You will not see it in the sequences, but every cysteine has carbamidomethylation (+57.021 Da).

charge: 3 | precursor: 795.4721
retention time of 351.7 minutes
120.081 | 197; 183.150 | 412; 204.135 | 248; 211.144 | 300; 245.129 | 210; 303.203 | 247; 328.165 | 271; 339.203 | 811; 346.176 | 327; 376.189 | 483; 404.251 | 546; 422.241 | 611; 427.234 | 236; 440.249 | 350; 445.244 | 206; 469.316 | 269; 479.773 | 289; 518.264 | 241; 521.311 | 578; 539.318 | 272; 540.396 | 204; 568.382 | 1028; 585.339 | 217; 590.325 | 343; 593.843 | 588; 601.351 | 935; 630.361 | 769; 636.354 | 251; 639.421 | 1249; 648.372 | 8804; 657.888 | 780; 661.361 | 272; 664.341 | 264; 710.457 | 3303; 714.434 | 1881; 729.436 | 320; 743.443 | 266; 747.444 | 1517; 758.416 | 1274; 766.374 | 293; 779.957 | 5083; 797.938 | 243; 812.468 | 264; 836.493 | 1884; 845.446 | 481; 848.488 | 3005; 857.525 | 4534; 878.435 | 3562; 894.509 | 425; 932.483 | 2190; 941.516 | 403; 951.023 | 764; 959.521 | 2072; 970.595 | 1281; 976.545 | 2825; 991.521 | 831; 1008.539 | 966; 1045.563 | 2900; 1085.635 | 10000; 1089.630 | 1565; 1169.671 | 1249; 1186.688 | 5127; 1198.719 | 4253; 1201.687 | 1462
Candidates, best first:
  KVQLVAAFLDLPLQTVPFTVGK (prob. 99%)
Mods: none
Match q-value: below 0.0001
From protein: Elongation factor 1-gamma, putative (BN1205_007630, B9Q2T3)
Location: 14-35
Organism: Toxoplasma gondii
Residues whose order the peaks leave open: K1-L4, L9-D10, P17-F18, G21-K22
Interpreted peaks:
204.135	y2 +GK
303.203	y3 +V
404.251	y4 +T
648.372	y6 +PF
747.444	y7 +V
848.488	y8 +T
976.545	y9 +Q
1089.630	y10 +L
1186.688	y11 +P
593.843	y11(2+)
469.316	b4
568.382	b5 +V
639.421	b6 +A
710.457	b7 +A
857.525	b8 +F
1085.635	b10 +LD
1198.719	b11 +L
630.361	y6-H2O
729.436	y7-H2O
959.521	y9-NH3
479.773	y9-H2O(2+)
211.144	b2-NH3
339.203	b3-NH3
245.129	PF internal
328.165	PFT-H2O internal
346.176	PFT internal
376.189	FLD internal
440.249	PLQT internal
445.244	TVPF internal
539.318	PLQTV internal
120.081	imm(F)

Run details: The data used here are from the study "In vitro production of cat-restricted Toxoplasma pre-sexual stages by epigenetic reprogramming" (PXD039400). The study covers Homo sapiens and Toxoplasma gondii RH. Experimental condition: strain: RH AP2XII-1 mAID / AP2XI-2 mAID; material: infected human foreskin fibroblast cells; genotype: AP2XII-1 and AP2XI-2 conditional double knockdown (auxin-inducible degron); treatment: indole-3-acetic acid (AP2 depletion); time: 48 h; medium: DMEM with 10% fetal bovine serum. The peptides result from digestion with trypsin. What were the spectra measured on? Q Exactive HF.